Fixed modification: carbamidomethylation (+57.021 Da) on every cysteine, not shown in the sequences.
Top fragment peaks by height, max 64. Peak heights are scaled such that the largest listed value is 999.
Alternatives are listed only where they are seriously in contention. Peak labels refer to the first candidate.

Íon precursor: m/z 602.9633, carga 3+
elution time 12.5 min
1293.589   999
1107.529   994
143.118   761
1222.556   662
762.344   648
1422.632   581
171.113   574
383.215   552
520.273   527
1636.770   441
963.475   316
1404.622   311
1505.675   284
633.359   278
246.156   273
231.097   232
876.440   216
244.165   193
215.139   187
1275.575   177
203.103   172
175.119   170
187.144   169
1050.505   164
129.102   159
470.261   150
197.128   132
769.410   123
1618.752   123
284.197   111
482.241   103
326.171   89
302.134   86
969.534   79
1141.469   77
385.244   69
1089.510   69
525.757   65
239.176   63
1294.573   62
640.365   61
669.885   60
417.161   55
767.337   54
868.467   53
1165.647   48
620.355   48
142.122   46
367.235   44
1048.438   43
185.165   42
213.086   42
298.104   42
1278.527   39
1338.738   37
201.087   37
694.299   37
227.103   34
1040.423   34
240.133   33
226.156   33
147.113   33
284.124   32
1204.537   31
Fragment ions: 175.12 = y_1, 246.16 = y_2, 383.22 = y_3, 520.27 = y_4, 633.36 = y_5, 876.44 = y_7, 963.48 = y_8, 482.24 = y_8 2+, 1050.51 = y_9, 525.76 = y_9 2+, 1107.53 = y_10, 1222.56 = y_11, 1293.59 = y_12, 1422.63 = y_13, 762.34 = y_14 2+, 1636.77 = y_15, 171.11 = b_2, 284.20 = b_3, 385.24 = b_4, 1089.51 = y_10-H2O, 1204.54 = y_11-H2O, 1275.58 = y_12-H2O, 1404.62 = y_13-H2O, 1505.68 = y_14-H2O, 1618.75 = y_15-H2O, 367.24 = b_4-H2O, 143.12 = a_2, 187.14 = int. IT-CO, 197.13 = int. IT-H2O, 201.09 = int. EA, 203.10 = int. TE-CO, 213.09 = int. TE-H2O, 215.14 = int. IT, 231.10 = int. TE, 284.12 = int. TEA-H2O, 302.13 = int. TEA, 417.16 = int. TEAD
Possible identities:
1. AVITEADGSSNELHHAR, confident
PTMs: none; Chemical formula: C74H119N25O28; Calculated mass: 1805.8656 Da; Precursor error: +1.3 ppm; Share of listed intensity explained: 86%; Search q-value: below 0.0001; Protein match: Tricalbin (SMACR_02980, A0A8S8ZX74); Location: 1284-1300; Organism: Sordaria macrospora; Observed mass: 1805.868 Da; Cleavage: one end was not made by the enzyme; Stretches of unproven order: A1-V2, N11-E12

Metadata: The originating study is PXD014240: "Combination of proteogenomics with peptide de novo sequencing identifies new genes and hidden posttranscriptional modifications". Organism of origin: Sordaria macrospora. Experimental condition: strain: R19027 (wild type); genotype: wild type; genome: PRJNA391581; material: mycelium; time: 7 days; medium: BMM liquid medium; method: trypsin digestion, pH 8. Proteolysis was carried out with trypsin.